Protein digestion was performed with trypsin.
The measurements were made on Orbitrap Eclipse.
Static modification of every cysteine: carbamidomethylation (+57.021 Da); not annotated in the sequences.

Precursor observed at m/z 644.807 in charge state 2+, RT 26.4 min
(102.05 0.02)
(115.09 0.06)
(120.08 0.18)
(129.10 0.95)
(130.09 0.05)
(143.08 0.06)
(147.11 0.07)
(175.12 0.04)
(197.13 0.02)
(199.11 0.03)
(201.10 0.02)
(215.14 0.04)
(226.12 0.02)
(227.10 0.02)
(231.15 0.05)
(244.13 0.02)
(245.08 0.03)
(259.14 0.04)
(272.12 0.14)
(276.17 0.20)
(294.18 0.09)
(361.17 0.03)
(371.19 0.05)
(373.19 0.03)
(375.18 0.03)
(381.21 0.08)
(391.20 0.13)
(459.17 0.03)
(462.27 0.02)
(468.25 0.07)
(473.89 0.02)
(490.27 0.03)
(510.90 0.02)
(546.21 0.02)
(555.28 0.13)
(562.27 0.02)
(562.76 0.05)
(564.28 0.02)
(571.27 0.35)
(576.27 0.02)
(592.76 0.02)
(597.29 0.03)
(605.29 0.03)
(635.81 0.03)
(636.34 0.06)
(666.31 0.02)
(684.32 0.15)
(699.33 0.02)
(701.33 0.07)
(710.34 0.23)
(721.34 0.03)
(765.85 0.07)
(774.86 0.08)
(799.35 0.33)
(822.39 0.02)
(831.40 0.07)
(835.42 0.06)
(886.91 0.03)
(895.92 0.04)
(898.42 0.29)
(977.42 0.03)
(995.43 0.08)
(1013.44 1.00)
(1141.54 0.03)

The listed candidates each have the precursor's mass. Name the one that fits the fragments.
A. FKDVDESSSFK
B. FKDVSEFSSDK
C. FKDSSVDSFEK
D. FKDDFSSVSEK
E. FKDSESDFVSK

Answer: A (FKDVDESSSFK). Matching the b and y ions to the spectrum gives 16 for A, 9 for B, 7 for C, 7 for D and 7 for E.

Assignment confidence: near certain
Peak labels: y(1) 147.11 | y(2) 294.18 | y(3) 381.21 | y(4) 468.25 | y(5) 555.28 | y(6) 684.32 | y(7) 799.35 | y(8) 898.42 | y(9) 1013.44 | y(10) 1141.54 | y(10)^2 571.27 | b(2) 276.17 | b(3) 391.20 | b(4) 490.27 | b(5) 605.29 | b(9) 995.43 | y(1)-H2O 129.10 | y(1)-NH3 130.09 | y(6)-H2O 666.31 | y(10)-H2O^2 562.27 | y(10)-NH3^2 562.76 | b(2)-NH3 259.14 | b(3)-H2O 373.19 | b(9)-H2O 977.42 | a(4) 462.27 | internal KD 244.13 | internal DE 245.08 | internal DVDE 459.17 | immonium E 102.05 | immonium F 120.08